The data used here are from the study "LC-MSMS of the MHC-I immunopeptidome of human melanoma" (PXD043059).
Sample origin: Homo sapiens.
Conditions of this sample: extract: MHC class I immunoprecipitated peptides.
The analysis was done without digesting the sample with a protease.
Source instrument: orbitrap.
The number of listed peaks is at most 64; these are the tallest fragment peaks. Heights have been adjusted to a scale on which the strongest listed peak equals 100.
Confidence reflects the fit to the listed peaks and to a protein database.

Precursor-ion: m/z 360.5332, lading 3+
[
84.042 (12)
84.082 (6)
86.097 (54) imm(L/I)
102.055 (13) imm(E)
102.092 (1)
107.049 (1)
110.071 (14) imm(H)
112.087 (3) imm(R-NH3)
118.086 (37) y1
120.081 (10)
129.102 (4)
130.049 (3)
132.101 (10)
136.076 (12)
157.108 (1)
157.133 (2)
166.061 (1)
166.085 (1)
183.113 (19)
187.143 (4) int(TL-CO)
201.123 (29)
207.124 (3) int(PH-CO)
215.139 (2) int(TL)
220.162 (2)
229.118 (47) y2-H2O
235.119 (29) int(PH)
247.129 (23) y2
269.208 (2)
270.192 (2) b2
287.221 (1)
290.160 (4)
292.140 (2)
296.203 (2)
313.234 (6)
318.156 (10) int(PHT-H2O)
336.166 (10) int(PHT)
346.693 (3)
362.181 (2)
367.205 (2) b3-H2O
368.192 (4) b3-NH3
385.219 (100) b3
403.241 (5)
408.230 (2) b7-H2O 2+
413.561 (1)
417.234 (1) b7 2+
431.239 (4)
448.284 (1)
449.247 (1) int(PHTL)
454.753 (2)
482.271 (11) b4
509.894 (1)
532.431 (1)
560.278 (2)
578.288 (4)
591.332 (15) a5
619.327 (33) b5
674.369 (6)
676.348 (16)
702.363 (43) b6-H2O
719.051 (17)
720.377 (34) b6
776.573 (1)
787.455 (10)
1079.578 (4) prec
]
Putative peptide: RLDPHTLEV - near certain, 99%
Modifications: none | Chemical formula: C47H78N14O15 | Mass error: +0.6 ppm | Intensity explained: 71% | Cleavages seen: 7 of 8 | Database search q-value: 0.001 | Species: Homo sapiens | Precursor neutral mass: 1078.578 Da | Stretches of unproven order: R1-L2